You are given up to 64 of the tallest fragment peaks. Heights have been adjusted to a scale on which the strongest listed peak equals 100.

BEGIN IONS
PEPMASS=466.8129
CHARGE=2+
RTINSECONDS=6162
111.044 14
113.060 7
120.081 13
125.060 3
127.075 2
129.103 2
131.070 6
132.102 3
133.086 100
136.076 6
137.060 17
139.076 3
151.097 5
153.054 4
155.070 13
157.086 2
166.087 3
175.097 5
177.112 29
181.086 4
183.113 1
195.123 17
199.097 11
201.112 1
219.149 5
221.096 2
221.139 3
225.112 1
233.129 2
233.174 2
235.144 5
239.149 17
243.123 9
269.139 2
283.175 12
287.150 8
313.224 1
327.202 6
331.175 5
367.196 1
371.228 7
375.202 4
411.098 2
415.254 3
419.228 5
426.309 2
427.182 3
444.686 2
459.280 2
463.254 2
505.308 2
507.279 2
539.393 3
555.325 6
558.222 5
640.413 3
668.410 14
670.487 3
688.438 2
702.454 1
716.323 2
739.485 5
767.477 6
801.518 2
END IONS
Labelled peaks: b3 at 313.224, b4 at 426.309, b5 at 539.393, b6 at 702.454, b2-NH3 at 183.113, Imm-Y at 136.076
Leading candidate: KALLIYLV (60%)
Measured neutral mass: 931.611 Da

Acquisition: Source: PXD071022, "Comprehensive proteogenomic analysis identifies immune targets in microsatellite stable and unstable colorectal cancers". Sample origin: Homo sapiens. Recorded for this sample: material: primary tumor tissue (large intestine); clinical group: colorectal adenocarcinoma; extract: HLA class I peptides (W6/32 immunoprecipitation). Enzyme field: none; sample not digested. Instrument for these spectra: Orbitrap Ascend.